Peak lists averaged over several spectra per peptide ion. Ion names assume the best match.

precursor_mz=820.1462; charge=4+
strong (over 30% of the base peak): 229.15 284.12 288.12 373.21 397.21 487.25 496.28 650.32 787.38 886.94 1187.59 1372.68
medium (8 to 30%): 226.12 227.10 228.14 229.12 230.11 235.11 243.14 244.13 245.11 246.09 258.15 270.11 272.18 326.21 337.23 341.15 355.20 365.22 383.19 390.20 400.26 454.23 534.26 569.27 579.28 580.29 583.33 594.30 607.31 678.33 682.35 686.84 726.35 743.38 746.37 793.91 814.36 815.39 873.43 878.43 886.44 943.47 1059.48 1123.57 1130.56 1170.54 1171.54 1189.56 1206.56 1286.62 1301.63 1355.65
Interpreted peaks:
487.25	y4
787.38	y6
650.32	y5
1187.59	y10
1372.68	y12
288.12	int GET
886.94	y16++
1301.63	y11
244.13	y4++
1130.56	y9
686.84	y12++
1059.48	b9
886.44	y7
270.11	int GET-H2O
1206.56	b10
943.47	y17++
743.38	y13++
878.43	y16-NH3++
258.15	y2-H2O
341.15	int PNE
579.28	b5
594.30	y10++
726.35	b6
1355.65	y12-NH3
580.29	b5 isotope
793.91	y14++
390.20	y3
678.33	y12-NH3++
What it could be:
1. LSTNYFFADFWLGETIANGPFVHYPNEK [firm]
Mods: none
Chemical formula: C157H213N35O43
Share of listed intensity explained: 47%
Bonds covered: 17 of 27
Protein: Ribosomal protein S12 methylthiotransferase accessory factor YcaO (ycaO, P75838)
Residues the ladder does not order: L1-Y5, F7-D9, G13-E14, P20-F21, N26-K28

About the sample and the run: The sample was sourced from Escherichia coli. How were the ions fragmented? By HCD.